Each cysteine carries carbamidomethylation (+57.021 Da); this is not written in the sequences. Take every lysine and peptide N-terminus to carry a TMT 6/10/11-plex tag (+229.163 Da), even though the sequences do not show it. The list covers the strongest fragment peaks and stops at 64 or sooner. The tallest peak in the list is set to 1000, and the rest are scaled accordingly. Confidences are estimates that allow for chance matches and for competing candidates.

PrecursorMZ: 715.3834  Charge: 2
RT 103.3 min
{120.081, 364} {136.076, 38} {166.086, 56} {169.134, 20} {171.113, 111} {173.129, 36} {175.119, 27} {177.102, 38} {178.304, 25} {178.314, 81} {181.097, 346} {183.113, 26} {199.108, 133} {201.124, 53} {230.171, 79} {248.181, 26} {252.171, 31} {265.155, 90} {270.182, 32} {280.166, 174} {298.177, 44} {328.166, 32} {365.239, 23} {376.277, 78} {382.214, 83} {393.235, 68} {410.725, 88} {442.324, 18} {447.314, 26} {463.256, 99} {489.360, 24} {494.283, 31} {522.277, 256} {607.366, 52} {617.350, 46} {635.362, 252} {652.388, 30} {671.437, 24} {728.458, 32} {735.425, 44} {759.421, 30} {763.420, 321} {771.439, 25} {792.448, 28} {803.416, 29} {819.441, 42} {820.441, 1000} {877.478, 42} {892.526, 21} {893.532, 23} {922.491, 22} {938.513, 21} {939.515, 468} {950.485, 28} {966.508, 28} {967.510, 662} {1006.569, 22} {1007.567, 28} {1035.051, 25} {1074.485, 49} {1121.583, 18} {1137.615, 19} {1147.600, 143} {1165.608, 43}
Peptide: YEIQGFPTVF
Confidence: 99%
Mods: only the fixed ones
Mass error: +2.1 ppm
Bonds covered: 8 of 9
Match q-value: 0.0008
Protein match: Protein disulfide isomerase-like 1-3 (PDIL1-3, Q8VX13)
Location: 166-175
Species: Arabidopsis thaliana
Observed mass: 1428.752 Da
Specificity: one end was not made by the enzyme
Order not shown by the fragments: P7-T8
Explained peaks: [(166.09, "y1+"), (265.16, "y2+"), (463.26, "y4+"), (393.24, "b1+"), (522.28, "b2+"), (635.36, "b3+"), (763.42, "b4+"), (820.44, "b5+"), (967.51, "b6+"), (1165.61, "b8+"), (617.35, "b3-H2O+"), (803.42, "b5-NH3+"), (950.49, "b6-NH3+"), (1147.60, "b8-H2O+"), (365.24, "a1+"), (494.28, "a2+"), (607.37, "a3+"), (735.43, "a4+"), (792.45, "a5+"), (939.52, "a6+"), (1137.62, "a8+"), (171.11, "int PT-CO"), (173.13, "int TV-CO"), (181.10, "int PT-H2O"), (183.11, "int TV-H2O"), (199.11, "int PT"), (201.12, "int TV"), (280.17, "int PTV-H2O"), (298.18, "int PTV"), (120.08, "F immonium"), (136.08, "Y immonium"), (230.17, "cleaved tag")]

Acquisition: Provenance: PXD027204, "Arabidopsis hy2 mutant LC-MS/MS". Biological source: Arabidopsis thaliana. Experimental condition: strain: Col-4; material: seedlings; genotype: wild type; medium: half-strength Murashige and Skoog, 1% sucrose, agar; fraction: 5. Proteins were proteolysed with trypsin. The spectra come from Orbitrap Fusion Lumos, and fragmentation was by HCD.